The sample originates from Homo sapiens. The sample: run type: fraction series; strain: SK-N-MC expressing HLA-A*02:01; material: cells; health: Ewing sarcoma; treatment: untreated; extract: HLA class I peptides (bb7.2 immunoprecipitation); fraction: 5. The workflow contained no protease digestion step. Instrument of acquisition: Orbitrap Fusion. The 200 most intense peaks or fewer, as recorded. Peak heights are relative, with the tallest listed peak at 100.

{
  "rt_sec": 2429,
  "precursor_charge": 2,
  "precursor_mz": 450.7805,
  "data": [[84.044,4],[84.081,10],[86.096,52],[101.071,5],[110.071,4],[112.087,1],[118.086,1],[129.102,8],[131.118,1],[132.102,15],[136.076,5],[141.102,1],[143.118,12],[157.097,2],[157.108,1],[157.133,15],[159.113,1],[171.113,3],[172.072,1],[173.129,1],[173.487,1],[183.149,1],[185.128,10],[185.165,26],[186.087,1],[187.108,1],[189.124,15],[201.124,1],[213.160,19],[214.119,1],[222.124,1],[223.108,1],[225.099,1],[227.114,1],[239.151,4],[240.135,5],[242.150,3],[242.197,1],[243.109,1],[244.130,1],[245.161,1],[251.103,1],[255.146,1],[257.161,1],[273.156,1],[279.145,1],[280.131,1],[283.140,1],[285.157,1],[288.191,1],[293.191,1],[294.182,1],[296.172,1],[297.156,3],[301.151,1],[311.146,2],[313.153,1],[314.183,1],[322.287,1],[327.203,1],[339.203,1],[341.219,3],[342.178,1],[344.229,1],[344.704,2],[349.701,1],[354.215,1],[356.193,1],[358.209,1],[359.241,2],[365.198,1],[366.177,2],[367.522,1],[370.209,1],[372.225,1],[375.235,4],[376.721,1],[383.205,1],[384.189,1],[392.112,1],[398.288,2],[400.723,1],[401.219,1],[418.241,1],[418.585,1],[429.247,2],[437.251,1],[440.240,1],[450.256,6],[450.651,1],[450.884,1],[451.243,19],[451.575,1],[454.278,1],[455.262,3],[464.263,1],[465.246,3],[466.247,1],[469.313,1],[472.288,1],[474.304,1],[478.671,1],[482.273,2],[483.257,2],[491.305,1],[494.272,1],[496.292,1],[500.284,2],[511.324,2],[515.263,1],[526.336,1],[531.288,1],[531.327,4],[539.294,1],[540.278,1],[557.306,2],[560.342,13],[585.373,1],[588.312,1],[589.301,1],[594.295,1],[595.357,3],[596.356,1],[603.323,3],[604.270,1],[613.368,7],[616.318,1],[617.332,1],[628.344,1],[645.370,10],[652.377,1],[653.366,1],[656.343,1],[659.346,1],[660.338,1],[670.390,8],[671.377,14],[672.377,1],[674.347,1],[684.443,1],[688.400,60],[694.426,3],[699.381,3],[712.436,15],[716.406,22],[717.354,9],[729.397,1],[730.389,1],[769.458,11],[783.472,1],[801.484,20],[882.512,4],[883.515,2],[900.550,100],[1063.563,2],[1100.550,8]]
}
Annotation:
132.10	y1
189.12	y2
288.19	y3
560.34	y6
688.40	y7
344.70	y7^2
801.48	y8
213.16	b2
341.22	b3
469.31	b4
526.34	b5
613.37	b6
712.44	b7
769.46	b8
171.11	y2-18
670.39	y7-18
671.38	y7-17
783.47	y8-18
595.36	b6-18
694.43	b7-18
376.72	b8-17^2
185.17	a2
585.37	a6
684.44	a7
900.55	precursor
129.10	internal VG-28
157.10	internal VG
159.11	internal SV-28
187.11	internal SV
242.15	internal LQ
244.13	internal GSV
255.15	internal KGS-18
257.16	internal QK
273.16	internal KGS
301.15	internal GSVG
314.18	internal QKG
372.23	internal KGSV
84.04	imm Q-17
84.08	imm K-17
86.10	imm L/I
101.07	imm Q
596.36	b6-18 isotope
672.38	y7-17 isotope
Candidate sequences:
#1 VLQKGSVGL, secure
Mass error: +2.7 ppm
Intensity explained: 64%
Backbone bonds with an ion: 8 of 8
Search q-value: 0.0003
From protein: DNA repair and recombination protein RAD54-like (RAD54L, Q92698)
Organism: Homo sapiens
Probably co-isolated: ALANGVSRI, 2+, precursor 450.77. Ions: b2 185.13, b4 370.21, y3 375.24, y4 474.30, y5 531.33, y6 645.37, y7 716.41